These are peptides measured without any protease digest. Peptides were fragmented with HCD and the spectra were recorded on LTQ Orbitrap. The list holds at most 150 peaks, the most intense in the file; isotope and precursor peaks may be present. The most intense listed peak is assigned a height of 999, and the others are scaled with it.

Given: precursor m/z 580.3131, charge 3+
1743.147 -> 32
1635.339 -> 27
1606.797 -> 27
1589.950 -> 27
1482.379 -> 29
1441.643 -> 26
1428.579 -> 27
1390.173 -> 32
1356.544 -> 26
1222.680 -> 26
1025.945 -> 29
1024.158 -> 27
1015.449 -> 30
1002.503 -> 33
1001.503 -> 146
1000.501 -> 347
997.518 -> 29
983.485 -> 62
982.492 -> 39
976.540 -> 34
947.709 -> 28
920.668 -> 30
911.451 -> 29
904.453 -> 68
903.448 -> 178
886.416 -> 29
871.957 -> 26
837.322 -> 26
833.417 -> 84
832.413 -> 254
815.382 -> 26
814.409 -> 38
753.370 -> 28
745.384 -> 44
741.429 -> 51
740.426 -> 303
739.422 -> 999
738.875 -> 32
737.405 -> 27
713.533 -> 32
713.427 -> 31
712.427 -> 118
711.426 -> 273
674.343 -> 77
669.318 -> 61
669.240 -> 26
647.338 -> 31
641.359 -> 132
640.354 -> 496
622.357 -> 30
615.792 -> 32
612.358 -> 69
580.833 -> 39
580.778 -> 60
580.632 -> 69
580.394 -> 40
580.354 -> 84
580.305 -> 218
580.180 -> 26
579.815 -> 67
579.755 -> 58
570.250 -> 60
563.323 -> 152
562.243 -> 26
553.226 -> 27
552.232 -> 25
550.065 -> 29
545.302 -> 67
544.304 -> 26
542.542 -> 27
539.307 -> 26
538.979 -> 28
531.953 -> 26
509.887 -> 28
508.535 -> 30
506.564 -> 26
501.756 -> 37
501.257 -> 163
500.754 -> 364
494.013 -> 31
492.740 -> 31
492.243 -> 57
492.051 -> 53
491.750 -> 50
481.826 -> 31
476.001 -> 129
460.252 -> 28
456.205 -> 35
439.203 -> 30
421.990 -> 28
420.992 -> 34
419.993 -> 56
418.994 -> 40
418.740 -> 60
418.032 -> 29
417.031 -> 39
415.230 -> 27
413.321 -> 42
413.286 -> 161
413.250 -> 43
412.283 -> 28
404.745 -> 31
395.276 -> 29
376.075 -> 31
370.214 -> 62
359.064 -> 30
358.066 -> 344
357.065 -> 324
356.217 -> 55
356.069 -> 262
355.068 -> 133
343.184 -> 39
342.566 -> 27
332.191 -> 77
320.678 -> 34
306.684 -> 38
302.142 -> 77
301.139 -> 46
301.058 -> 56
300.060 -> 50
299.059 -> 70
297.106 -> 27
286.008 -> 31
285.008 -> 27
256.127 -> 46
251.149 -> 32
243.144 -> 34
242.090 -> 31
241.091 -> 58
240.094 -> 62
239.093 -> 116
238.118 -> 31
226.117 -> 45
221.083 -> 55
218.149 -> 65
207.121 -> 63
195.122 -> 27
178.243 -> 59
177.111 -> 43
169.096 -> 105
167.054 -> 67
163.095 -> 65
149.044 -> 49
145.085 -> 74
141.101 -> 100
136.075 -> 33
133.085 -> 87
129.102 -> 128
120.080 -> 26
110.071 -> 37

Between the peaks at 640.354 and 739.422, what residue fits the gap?
A residue mass of 99.068, that of valine (V), matches the observed gap of 99.068.

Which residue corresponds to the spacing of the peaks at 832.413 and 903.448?
The gap is 71.035, which matches alanine (A), residue mass 71.037.

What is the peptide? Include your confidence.
WRPSLVPASAENVNKA (confidence 99%)

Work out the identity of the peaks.
int PA-CO 141.101, int PA 169.096, y2 218.149, int PAS-H2O 238.118, int NK 243.144, int PAS 256.127, b5(2+) 320.678, y3 332.191, b2 343.184, b6(2+) 370.214, y4-H2O 413.250, b7(2+) 418.740, int PASAE 456.205, y10-H2O(2+) 491.750, y10-NH3(2+) 492.243, y10-NH3(2+) iso1 492.740, y10(2+) 500.754, y10(2+) iso1 501.257, y10(2+) iso2 501.756, y5 545.302, int PASAEN 570.250, parent(3+) 580.305, parent(3+) iso1 580.632, a5 612.358, b5 640.354, b5 iso1 641.359, y6 674.343, a6 711.426, a6 iso1 712.427, a6 iso2 713.427, b6 739.422, b6 iso1 740.426, b6 iso2 741.429, y7 745.384, y8-H2O 814.409, y8-NH3 815.382, y8 832.413, y8 iso1 833.417, y9-NH3 886.416, y9 903.448, y9 iso1 904.453, b9-H2O 976.540, y10-H2O 982.492, y10 1000.501, y10 iso1 1001.503, y10 iso2 1002.503